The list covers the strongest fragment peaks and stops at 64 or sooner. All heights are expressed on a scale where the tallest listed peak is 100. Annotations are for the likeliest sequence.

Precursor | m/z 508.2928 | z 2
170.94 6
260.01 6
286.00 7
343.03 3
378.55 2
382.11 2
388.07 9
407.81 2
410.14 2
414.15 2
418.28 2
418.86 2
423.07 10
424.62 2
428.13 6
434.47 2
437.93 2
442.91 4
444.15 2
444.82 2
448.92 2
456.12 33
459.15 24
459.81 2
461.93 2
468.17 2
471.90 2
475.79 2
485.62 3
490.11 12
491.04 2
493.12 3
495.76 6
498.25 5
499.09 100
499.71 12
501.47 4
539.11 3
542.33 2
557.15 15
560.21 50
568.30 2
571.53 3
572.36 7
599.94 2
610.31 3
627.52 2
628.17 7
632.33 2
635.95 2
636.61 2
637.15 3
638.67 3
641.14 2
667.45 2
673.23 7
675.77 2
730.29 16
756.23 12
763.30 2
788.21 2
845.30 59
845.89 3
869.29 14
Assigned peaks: 260.01 [y2] | 388.07 [y3] | 459.15 [y4] | 572.36 [y5] | 557.15 [b5] | 628.17 [b6] | 756.23 [b7] | 869.29 [b8] | 539.11 [b5-H2O] | 610.31 [b6-H2O] | 499.09 [precursor-H2O²⁺]
Leading candidate: INESLAQLK
Confidence: firm, 98%
Chemical formula: C44H78N12O15
Calculated mass: 1014.5710 Da
Precursor mass error: +0.1 ppm
Share of listed intensity explained: 39%
Backbone bonds with an ion: 5 of 8
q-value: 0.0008
From protein: Transcription factor HES-4 (HES4, Q9HCC6)
Organism: Homo sapiens

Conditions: The analysed material came from Homo sapiens. Recorded for this sample: material: blood serum; extract: monomeric IgA1 fraction. Proteins were digested with trypsin. Instrument for these spectra: LTQ Orbitrap Velos. Fragments were measured at unit resolution, so match them within 0.5 m/z.